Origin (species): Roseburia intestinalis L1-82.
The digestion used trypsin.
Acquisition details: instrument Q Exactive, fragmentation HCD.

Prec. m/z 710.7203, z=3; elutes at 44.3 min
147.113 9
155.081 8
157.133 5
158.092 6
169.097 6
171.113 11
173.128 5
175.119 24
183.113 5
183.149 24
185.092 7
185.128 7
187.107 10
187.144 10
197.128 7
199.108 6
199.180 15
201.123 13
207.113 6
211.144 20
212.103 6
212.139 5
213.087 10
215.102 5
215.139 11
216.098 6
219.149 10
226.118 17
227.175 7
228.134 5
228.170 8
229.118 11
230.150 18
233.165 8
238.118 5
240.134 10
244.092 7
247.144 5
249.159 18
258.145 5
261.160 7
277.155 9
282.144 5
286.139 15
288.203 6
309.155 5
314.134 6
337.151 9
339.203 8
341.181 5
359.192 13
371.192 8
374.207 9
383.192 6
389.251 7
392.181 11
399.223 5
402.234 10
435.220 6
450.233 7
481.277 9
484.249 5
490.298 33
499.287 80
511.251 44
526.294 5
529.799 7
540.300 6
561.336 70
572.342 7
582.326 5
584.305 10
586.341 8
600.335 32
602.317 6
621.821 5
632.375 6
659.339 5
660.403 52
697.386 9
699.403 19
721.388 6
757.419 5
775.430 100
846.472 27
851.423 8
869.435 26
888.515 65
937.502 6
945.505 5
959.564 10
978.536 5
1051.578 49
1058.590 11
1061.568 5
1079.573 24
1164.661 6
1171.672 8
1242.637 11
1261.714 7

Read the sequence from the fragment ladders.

The precursor has m/z 710.7203 and charge 3+, which gives a neutral mass of 2129.139 Da.

y ladder (C-terminus first), start = water + proton (19.018):
y1 175.119: +156.101 = R
y2 288.203: +113.084 = L/I
y3 389.251: +101.048 = T
y4 490.298: +101.047 = T
y5 561.336: +71.038 = A
y6 660.403: +99.067 = V
y7 775.430: +115.027 = D
y8 888.515: +113.085 = L/I
y9 1051.578: +163.063 = Y
y10 1164.661: +113.083 = L/I
y11 1261.714: +97.053 = P
End of the y ladder to MH+: 868.43 = an unassigned stretch

With a proton (1.007) as the starting point, the b ladder from the N-terminus reads:
b2 230.150: +229.143 = a mass that would fit K + T
b3 359.192: +129.042 = E
b? 584.305: +225.113 = a mass that would fit P + Q
b? 697.386: +113.081 = L/I
b? 869.435: +172.049 = a mass that would fit D + G
b? 1079.573: +210.138 = a mass that would fit L/I + P
b? 1242.637: +163.064 = Y

Putting the steps together: [229.143 Da]E[225.113 Da]L[172.049 Da]PLYLDVATTLR. This is not a full sequence. I and L are not distinguished.

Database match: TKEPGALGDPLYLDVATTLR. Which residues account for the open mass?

229.143: TK, 229.143 by calculation
225.113: PGA, 225.111 by calculation
172.049: GD, 172.048 by calculation
The whole peptide comes to 2129.137 Da, against 2129.139 measured.

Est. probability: 99%
Peak assignments:
155.081 → int(PG)
157.133 → int(AL-28)
158.092 → y1-17
171.113 → int(LG)
175.119 → y1
183.149 → int(PL-28)
185.092 → int(DP-28)
185.128 → int(AL)
187.107 → int(DV-28)
187.144 → int(TL-28)
197.128 → int(TL-18)
201.123 → int(LD-28)
211.144 → int(PL)
212.139 → b2-18
213.087 → int(DP)
215.102 → int(DV)
215.139 → int(TL)
226.118 → int(PGA)
229.118 → int(LD)
230.150 → b2
240.134 → int(KE-18)
249.159 → int(LY-28)
258.145 → int(KE)
277.155 → int(LY)
286.139 → int(LGD)
288.203 → y2
339.203 → int(PGAL)
341.181 → b3-18
359.192 → b3
374.207 → int(PLY)
383.192 → int(LGDP)
389.251 → y3
392.181 → int(YLD)
399.223 → int(LDVA)
435.220 → b9(2+)
490.298 → y4
511.251 → int(PGALGD)
526.294 → y9(2+)
561.336 → y5
584.305 → b6
602.317 → int(PLYLD)
621.821 → b12(2+)
660.403 → y6
697.386 → b7
757.419 → y7-18
775.430 → y7
851.423 → b9-18
869.435 → b9
888.515 → y8
1051.578 → y9
1061.568 → b11-18
1079.573 → b11
1164.661 → y10
1242.637 → b12
1261.714 → y11
Likely interfering peptide: VKEKFPDTLLLFVTPPSAK (3+), giving y1 147.113, b2 228.170, y4 402.234, y5 499.287, y6 600.335, b5 632.375, y7 699.403, y8 846.472, b8 945.505, b9 1058.590, b10 1171.672